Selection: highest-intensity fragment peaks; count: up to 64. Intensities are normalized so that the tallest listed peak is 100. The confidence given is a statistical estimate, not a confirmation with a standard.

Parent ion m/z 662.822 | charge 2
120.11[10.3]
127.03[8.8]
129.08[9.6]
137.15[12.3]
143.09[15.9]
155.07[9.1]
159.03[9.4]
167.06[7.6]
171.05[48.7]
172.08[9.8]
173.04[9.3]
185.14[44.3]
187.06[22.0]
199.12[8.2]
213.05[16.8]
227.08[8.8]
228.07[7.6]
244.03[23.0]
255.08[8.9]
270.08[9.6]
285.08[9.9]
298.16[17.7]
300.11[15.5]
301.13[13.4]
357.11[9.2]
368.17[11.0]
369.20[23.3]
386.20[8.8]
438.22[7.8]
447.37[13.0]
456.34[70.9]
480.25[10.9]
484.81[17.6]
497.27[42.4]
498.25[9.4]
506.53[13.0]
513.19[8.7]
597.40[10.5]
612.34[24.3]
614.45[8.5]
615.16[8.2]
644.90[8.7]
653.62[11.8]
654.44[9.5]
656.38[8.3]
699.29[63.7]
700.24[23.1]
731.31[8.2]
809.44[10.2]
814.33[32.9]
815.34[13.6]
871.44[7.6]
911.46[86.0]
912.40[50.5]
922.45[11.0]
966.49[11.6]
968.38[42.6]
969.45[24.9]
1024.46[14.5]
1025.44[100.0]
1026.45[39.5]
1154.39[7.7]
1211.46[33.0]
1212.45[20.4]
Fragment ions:
185.14,y1 +R(+10)
298.16,y2 +I
369.20,y3 +A
497.27,y4 +Q
612.34,y5 +D
699.29,y6 +S
814.33,y7 +D
911.46,y8 +P
456.34,y8++
968.38,y9 +G
484.81,y9++
1025.44,y10 +G
513.19,y10++
1154.39,y11 +E
1211.46,y12 +G
171.05,b2 +LG
300.11,b3 +E
357.11,b4 +G
167.06,y1-H2O
480.25,y4-NH3
143.09,a2
386.20,a5
498.25,y4 M+1
700.24,y6 M+1
815.34,y7 M+1
912.40,y8 M+1
969.45,y9 M+1
1026.45,y10 M+1
1212.45,y12 M+1
Peptide call: LGEGGPDSDQAIR(+10) (99%)
Modified residues: a heavy SILAC label on R13
Formula: C47[13C]6H87N13[15N]4O22
Share of listed intensity explained: 71%
Organism: Homo sapiens

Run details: The biological source of the sample is Homo sapiens. The mass spectrometer used for acquisition was Orbitrap Fusion. Fragments were measured at unit resolution, so match them within 0.5 m/z.